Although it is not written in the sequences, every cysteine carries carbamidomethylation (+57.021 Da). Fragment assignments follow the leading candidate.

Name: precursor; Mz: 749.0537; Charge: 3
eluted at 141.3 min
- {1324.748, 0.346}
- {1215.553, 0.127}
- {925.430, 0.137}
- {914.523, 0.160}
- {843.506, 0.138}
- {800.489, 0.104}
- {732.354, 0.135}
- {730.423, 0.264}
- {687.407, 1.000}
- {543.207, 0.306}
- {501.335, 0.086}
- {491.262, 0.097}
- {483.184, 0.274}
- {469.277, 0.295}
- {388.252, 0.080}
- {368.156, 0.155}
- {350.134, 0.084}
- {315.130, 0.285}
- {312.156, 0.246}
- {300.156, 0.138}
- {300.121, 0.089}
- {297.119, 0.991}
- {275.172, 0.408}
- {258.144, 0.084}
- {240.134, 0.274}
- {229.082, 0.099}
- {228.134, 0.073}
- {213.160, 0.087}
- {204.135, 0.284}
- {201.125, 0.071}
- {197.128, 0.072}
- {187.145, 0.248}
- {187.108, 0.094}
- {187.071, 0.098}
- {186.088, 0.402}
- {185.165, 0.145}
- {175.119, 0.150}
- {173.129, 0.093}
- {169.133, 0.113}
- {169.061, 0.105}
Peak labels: y_2 (204.135), y_3 (275.172), y_4 (388.252), y_5 (501.335), y_7 (687.407), y_8 (800.489), y_9 (914.523), y_13 (1324.748), b_2 (187.071), b_3 (315.130), y_2-NH3 (187.108), y_3-NH3 (258.144), b_2-H2O (169.061), b_3-H2O (297.119), b_4-H2O (368.156), b_5-H2O (483.184), internal-PV-CO (169.133), internal-GQ (186.088), internal-PV (197.128), internal-NI (228.134), internal-IGE (300.156), internal-PVD (312.156), internal-ADY (350.134)
Possible peptides:
1. EGQADYEKPVDVNIGELIAGK | very strong, 99%
PTMs: none; Formula: C98H157N25O35; Intensity explained: 67%; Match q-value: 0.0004; Protein match: Thioredoxin domain-containing protein (THAPSDRAFT_270261, B8C6V9); Position in protein: 74-94; Neutral mass: 2244.139 Da; Order not shown by the fragments: E1-G2, A4-K8, P9-V12, G15-E16, G20-K21

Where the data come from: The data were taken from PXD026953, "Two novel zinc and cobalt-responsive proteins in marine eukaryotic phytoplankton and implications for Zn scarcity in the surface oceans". Proteins were proteolysed with trypsin. Measured on Q Exactive.